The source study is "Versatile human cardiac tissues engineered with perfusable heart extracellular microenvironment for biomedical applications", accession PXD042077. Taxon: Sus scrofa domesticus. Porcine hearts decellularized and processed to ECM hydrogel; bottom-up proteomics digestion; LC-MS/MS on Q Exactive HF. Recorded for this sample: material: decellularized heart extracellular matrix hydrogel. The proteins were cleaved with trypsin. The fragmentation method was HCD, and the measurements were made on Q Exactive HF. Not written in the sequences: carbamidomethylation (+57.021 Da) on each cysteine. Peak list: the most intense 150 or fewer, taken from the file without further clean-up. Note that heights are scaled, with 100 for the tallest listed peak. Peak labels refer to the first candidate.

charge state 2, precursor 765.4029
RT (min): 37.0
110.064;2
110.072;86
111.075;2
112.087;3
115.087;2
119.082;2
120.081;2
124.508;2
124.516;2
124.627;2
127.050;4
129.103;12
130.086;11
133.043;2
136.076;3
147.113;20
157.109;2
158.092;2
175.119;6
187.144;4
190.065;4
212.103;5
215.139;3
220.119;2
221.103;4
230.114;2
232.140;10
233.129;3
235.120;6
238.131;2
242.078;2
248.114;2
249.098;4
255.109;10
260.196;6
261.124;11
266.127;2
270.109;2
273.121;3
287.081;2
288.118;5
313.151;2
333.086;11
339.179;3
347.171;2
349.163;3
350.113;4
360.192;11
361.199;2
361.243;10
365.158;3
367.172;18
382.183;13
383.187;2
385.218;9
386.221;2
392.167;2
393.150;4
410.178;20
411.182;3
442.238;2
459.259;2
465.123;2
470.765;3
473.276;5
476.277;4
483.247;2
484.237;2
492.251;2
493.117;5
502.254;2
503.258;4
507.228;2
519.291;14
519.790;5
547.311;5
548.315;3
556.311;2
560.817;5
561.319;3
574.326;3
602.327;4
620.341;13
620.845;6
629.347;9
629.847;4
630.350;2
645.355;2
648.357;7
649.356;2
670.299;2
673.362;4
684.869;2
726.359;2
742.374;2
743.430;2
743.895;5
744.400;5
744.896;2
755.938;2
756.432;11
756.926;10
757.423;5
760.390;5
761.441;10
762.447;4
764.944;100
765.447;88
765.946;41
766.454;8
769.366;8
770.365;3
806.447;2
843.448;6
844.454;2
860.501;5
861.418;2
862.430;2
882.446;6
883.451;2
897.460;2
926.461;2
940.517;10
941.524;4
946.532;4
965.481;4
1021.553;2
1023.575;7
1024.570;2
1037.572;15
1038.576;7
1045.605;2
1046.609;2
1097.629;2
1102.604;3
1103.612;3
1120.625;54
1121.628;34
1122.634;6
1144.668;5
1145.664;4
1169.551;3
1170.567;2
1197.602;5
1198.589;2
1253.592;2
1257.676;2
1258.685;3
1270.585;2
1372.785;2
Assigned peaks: 110.072 imm. H | 111.075 imm. H isotope | 129.103 y_1-H2O | 130.086 y_1-NH3 | 136.076 imm. Y | 147.113 y_1 | 187.144 int LT-CO | 215.139 int LT | 233.129 int PY-CO | 235.120 int HP | 238.131 int QH-CO | 255.109 b_2-H2O | 260.196 y_2 | 261.124 int PY | 266.127 int QH | 270.109 int TAD-H2O | 273.121 b_2 | 288.118 int TAD | 360.192 int PYV | 361.199 int PYV isotope | 361.243 y_3 | 382.183 a_3 | 383.187 a_3 isotope | 392.167 b_3-H2O | 393.150 b_3-NH3 | 410.178 b_3 | 411.182 b_3 isotope | 473.276 int PYVL | 476.277 y_4 | 483.247 b_8-H2O(2+) | 492.251 b_8(2+) | 507.228 b_4 | 547.311 y_5 | 548.315 y_5 isotope | 560.817 y_10(2+) | 561.319 y_10(2+) isotope | 574.326 int PYVLT | 620.341 y_11-H2O(2+) | 620.845 y_11-H2O(2+) isotope | 629.347 y_11(2+) | 629.847 y_11(2+) isotope | 630.350 y_11(2+) 2nd isotope | 648.357 y_6 | 649.356 y_6 isotope | 670.299 b_5 | 684.869 y_12-NH3(2+) | 743.430 y_7-H2O | 761.441 y_7 | 762.447 y_7 isotope | 769.366 b_6 | 770.365 b_6 isotope | 860.501 y_8 | 882.446 b_7 | 883.451 b_7 isotope | 965.481 b_8-H2O | 1023.575 y_9 | 1024.570 y_9 isotope | 1102.604 y_10-H2O | 1103.612 y_10-H2O isotope | 1120.625 y_10 | 1121.628 y_10 isotope | 1122.634 y_10 2nd isotope | 1169.551 b_10 | 1253.592 b_11-NH3 | 1257.676 y_11 | 1258.685 y_11 isotope | 1270.585 b_11
Candidate: [Carbamyl]-TQHPYVLTADTLK, 85%
Theoretical neutral mass: 1528.7886 Da; Bonds covered: 11 of 12; Order taken from the database: T1-Q2